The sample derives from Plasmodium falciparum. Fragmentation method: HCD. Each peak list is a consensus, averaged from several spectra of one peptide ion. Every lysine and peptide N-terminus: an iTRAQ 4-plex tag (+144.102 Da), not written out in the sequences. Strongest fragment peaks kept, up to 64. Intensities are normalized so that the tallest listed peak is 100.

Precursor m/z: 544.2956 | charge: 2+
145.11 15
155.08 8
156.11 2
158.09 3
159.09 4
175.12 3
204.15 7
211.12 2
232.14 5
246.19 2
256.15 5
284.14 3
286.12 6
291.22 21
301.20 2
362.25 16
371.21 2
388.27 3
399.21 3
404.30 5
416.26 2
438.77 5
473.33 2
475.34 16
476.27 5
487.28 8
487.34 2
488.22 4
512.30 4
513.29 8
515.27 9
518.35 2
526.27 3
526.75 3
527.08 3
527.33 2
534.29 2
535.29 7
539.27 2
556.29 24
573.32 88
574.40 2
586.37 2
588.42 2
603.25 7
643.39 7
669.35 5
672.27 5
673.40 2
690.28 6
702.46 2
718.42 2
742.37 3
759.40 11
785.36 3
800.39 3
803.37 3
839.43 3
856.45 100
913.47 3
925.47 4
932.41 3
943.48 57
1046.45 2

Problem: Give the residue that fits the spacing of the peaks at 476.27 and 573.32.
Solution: Gap: 97.05 | Match: proline (P) | Residue mass: 97.05

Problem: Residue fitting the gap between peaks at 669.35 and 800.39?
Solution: The gap comes to 131.04. The residue that fits is methionine (M), residue mass 131.04.

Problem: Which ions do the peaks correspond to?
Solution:
  175.12 y1 +R
  476.27 y4 +GML
  573.32 y5 +P
  759.40 y6 +W
  856.45 y7 +P
  232.14 b1 +S
  515.27 b3 +PW
  669.35 b5 +PG
  800.39 b6 +M
  913.47 b7 +L
  158.09 y1-NH3
  556.29 y5-NH3
  742.37 y6-NH3
  839.43 y7-NH3
  204.15 a1
  301.20 a2
  487.28 a3
  535.29 prec-H2O²⁺
  155.08 internal PG
  256.15 internal PW-CO
  284.14 internal PW
  286.12 internal PGM
  399.21 internal PGML
  159.09 W immonium
  145.11 whole tag

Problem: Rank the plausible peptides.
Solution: SPWPGMLR
Chance of being right: 99%

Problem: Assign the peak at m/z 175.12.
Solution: The signal at m/z 175.12 is annotated y1: the last residue (R), charge 1+.

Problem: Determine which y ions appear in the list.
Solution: y1, y4, y5, y6 and y7.

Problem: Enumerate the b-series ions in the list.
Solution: b1, b3, b5, b6 and b7.